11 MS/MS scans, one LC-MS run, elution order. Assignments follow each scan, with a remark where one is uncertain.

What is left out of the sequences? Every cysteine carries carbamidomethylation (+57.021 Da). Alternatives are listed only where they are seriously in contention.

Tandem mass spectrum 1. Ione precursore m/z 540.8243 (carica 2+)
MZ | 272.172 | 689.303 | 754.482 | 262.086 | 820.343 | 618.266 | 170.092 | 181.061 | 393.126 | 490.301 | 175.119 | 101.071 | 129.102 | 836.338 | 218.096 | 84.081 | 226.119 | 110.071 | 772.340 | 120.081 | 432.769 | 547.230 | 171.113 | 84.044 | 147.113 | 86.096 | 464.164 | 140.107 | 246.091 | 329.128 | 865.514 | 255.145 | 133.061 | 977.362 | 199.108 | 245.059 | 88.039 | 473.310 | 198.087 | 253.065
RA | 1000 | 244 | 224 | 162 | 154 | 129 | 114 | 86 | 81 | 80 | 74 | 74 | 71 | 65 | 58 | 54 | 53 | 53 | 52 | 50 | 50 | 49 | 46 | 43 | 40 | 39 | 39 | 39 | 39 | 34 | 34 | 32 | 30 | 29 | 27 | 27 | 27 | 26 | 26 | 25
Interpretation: TPQPK[Propionyl]K[Propionyl]AAK
Certainty: 0.40
Annotation: 84.044 = immonium Q-NH3 | 84.081 = immonium K-NH3 | 101.071 = immonium Q | 129.102 = y1-H2O | 147.113 = y1 | 171.113 = a2 | 199.108 = b2 | 473.310 = y4 | 490.301 = y8++ | 754.482 = y6 | 865.514 = y7-NH3

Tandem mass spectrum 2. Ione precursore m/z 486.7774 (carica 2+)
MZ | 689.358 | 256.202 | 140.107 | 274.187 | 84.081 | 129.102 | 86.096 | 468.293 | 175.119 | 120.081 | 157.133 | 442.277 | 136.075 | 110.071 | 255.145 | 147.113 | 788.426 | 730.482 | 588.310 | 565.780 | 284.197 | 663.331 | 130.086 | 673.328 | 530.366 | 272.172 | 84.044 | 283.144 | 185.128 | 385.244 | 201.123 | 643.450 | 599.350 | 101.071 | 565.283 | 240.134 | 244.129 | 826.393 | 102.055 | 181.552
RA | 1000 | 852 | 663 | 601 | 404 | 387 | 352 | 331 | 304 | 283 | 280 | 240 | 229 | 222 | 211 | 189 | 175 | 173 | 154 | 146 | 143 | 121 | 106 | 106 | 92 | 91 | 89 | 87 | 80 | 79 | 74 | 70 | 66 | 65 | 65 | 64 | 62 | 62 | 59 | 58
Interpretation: K[Propionyl]VTAQDVR
Certainty: 0.85
Other possibilities: [Propionyl]-KVTAQDVR, probability 0.05
Localization is not certain.
Modifications: propionylation on K1; Chemical formula: C41H73N13O14; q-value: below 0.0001
Annotation (first sequence): 84.044 = immonium Q-NH3 | 101.071 = immonium Q | 157.133 = a1 | 175.119 = y1 | 201.123 = internal VT | 256.202 = a2 | 274.187 = y2 | 284.197 = b2 | 385.244 = b3 | 588.310 = y5 | 689.358 = y6 | 788.426 = y7

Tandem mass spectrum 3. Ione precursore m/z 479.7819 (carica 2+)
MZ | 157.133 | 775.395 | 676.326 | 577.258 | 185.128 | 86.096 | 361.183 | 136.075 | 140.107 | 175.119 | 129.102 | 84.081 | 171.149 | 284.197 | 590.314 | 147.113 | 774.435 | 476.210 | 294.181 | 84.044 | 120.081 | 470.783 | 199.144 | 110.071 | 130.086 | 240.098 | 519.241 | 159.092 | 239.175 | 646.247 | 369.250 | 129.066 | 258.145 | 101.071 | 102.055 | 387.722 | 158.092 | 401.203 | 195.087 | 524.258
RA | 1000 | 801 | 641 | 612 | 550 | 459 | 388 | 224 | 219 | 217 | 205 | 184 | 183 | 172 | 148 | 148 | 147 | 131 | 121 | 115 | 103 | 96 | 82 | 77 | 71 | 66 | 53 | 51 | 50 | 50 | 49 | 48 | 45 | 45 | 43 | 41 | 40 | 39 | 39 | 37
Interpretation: ALK[Propionyl]SEVQK
Certainty: 0.40
Annotation: 84.044 = immonium E-H2O | 84.081 = immonium K-NH3 | 86.096 = immonium L/I | 101.071 = immonium Q | 102.055 = immonium E | 129.102 = y1-H2O | 130.086 = y1-NH3 | 147.113 = y1 | 157.133 = a2 | 185.128 = b2 | 258.145 = y2-NH3 | 369.250 = b3 | 387.722 = y6++ | 401.203 = internal K[Propionyl]SE | 590.314 = y5 | 774.435 = y6

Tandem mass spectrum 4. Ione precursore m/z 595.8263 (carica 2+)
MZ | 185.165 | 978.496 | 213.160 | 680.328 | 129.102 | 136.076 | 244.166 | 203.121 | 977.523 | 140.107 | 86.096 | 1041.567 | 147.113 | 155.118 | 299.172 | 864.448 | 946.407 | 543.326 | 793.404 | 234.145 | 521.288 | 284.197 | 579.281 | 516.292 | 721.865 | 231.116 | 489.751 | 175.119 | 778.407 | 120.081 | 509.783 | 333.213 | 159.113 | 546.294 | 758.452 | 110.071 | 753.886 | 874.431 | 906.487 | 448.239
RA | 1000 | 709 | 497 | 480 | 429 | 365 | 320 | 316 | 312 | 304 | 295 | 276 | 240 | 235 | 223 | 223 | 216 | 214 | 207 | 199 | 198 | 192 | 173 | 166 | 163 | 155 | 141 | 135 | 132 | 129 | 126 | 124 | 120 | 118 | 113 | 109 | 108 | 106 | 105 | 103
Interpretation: VLNK[Propionyl]TMDVSK
Certainty: 0.90
Modifications: propionylation on K4; Chemical formula: C51H91N13O17S; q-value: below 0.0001
Annotation: 86.096 = immonium L/I | 129.102 = y1-H2O | 147.113 = y1 | 185.165 = a2 | 213.160 = b2 | 234.145 = y2 | 299.172 = internal NK[Propionyl] | 333.213 = y3 | 448.239 = y4 | 489.751 = y8++ | 546.294 = y9++ | 579.281 = y5 | 680.328 = y6 | 864.448 = y7 | 978.496 = y8

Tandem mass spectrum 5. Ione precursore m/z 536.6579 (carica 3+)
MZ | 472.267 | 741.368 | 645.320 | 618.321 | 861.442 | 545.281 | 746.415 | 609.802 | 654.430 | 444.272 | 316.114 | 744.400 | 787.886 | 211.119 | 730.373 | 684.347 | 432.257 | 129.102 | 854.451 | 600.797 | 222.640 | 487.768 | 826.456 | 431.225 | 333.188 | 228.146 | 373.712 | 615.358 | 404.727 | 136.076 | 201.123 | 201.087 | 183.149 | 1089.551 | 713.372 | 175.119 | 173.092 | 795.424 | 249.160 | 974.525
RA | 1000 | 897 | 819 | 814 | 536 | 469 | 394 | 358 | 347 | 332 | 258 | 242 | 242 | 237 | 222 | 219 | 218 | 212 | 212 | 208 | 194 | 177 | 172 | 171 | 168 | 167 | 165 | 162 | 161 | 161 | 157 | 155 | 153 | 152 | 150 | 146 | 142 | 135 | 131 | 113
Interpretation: RILSK[Propionyl]PIEVQVGGR
Certainty: 0.25
Annotation: 175.119 = y1 | 615.358 = y6 | 654.430 = b5 | 744.400 = y7

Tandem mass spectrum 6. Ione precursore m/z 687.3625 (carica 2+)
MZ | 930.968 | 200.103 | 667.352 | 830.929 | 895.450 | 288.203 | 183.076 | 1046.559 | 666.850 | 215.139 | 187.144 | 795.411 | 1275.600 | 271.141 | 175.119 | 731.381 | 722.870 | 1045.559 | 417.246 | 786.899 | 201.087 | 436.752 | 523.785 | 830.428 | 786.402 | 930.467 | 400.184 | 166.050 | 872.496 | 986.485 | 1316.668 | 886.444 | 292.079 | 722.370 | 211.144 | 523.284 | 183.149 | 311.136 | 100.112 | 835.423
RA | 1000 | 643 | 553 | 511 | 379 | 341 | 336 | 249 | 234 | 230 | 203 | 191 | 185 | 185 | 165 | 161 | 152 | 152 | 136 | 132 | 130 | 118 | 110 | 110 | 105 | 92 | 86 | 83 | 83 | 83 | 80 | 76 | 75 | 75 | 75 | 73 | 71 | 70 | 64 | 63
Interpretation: not identified

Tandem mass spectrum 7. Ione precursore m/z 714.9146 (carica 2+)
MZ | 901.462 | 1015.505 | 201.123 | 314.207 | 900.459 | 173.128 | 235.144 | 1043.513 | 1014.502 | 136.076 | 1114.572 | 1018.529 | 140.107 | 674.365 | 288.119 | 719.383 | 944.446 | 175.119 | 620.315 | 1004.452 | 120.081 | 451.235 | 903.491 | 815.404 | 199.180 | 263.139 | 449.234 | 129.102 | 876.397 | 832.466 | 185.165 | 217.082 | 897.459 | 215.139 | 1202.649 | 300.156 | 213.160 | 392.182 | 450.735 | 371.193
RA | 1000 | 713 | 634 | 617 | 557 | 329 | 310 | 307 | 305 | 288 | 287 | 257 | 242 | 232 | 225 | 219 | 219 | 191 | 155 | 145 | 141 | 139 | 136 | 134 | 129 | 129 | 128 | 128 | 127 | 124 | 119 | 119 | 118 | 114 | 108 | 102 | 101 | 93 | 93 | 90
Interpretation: LLK[Propionyl]DAIVYGQPR
Certainty: 0.75
Annotation: 136.076 = immonium Y | 175.119 = y1 | 199.180 = a2 | 620.315 = y5 | 719.383 = y6 | 832.466 = y7 | 1018.529 = y9 | 1202.649 = y10

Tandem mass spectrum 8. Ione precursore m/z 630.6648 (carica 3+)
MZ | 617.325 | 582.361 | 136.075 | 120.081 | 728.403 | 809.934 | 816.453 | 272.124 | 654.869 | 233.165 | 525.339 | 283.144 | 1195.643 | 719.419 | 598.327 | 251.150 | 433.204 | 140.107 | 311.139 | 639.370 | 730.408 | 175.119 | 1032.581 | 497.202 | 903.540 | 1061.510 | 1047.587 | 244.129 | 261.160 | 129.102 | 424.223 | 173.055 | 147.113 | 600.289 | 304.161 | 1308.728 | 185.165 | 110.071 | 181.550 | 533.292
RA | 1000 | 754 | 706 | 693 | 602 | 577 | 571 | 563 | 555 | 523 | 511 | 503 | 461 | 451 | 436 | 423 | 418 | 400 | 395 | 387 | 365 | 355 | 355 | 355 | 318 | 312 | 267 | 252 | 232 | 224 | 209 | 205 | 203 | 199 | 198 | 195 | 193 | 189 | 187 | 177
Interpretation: DGVYFLYEALHGPPK[Propionyl]K
Certainty: 0.85
Modifications: propionylation on K15; Chemical formula: C91H132N20O24; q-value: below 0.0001
Annotation: 110.071 = immonium H | 120.081 = immonium F | 129.102 = y1-H2O | 136.075 = immonium Y | 147.113 = y1 | 173.055 = b2 | 233.165 = internal FL-CO | 244.129 = a3 | 251.150 = internal LH | 261.160 = internal FL | 272.124 = b3 | 283.144 = internal YF-CO | 311.139 = internal YF | 424.223 = internal YFL | 525.339 = y4 | 582.361 = y5 | 598.327 = y10++ | 654.869 = y11++ | 719.419 = y6 | 728.403 = y12++ | 809.934 = y13++ | 903.540 = y8 | 1032.581 = y9 | 1195.643 = y10 | 1308.728 = y11

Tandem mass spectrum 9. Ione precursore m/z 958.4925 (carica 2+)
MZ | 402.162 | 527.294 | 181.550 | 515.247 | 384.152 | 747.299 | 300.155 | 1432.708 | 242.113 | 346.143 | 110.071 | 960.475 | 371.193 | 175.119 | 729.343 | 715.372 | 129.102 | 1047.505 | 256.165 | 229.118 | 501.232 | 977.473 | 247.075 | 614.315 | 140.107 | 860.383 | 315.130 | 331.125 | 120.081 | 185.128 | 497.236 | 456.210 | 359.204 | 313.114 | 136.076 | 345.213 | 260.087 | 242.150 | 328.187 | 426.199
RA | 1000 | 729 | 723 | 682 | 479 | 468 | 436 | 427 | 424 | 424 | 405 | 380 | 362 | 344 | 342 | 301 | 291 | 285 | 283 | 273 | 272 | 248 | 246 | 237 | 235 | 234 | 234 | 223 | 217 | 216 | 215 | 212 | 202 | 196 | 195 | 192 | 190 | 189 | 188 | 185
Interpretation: DLAALGDK[Propionyl]VNSLGETAER via the M+1 peak
Certainty: 0.35
Annotation: 175.119 = y1 | 229.118 = b2 | 300.155 = b3 | 371.193 = b4

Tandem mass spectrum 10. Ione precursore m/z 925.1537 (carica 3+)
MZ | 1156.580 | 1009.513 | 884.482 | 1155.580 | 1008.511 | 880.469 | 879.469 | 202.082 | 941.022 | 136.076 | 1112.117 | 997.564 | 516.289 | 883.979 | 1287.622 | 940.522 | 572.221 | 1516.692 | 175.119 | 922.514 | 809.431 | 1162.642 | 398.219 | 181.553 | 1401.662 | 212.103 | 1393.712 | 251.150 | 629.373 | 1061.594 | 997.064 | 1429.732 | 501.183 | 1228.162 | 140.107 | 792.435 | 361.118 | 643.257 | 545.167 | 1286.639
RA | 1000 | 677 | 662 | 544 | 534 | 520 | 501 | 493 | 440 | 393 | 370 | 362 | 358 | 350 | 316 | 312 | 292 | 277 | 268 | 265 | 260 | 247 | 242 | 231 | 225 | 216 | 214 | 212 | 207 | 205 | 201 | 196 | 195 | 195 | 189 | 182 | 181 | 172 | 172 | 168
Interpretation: unassigned

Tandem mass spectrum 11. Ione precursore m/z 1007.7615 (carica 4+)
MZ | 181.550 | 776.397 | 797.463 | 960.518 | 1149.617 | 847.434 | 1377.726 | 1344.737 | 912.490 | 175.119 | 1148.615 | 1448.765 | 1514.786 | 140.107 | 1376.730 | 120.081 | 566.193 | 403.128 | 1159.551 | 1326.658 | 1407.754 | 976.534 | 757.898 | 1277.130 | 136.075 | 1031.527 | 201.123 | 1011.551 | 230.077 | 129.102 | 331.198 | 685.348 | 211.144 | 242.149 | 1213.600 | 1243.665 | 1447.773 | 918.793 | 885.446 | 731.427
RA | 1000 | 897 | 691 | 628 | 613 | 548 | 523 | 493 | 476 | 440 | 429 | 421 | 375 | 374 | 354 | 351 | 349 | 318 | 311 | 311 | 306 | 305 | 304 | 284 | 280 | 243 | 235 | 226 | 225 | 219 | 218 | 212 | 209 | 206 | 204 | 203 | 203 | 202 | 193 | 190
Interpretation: APPPHQSTQSQPLASGSFLHQLDQVTSQ[Deamidated]VLAGLMEAQK
Certainty: 0.45
Other possibilities: APPPHQSTQSQPLASGSFLHQLDQVTSQVLAGLMEAQK via the M+1 peak, probability 0.10
The 1 Da shift has two readings: isotope or deamidation.
Annotation (first sequence): 120.081 = immonium F | 129.102 = y1-H2O | 242.149 = internal LAG | 685.348 = b13++ | 776.397 = y7 | 847.434 = y8 | 960.518 = y9 | 1159.551 = b11 | 1277.130 = b24++ | 1326.658 = b25++

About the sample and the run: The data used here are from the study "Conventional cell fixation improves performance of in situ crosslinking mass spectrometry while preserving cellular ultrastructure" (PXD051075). The study's record names Escherichia coli and Homo sapiens. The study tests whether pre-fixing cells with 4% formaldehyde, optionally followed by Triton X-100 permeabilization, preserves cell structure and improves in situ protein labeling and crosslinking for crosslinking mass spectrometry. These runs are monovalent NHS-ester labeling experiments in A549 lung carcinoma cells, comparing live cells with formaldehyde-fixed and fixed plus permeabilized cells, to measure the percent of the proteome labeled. Sample conditions: strain: A549; material: cells; treatment: no fixation; dose: 1 mM labeling reagent; time: 30 min labeling; medium: Ham's F-12K with 10% FBS. Digest: trypsin. Which instrument and fragmentation? Orbitrap Eclipse and HCD.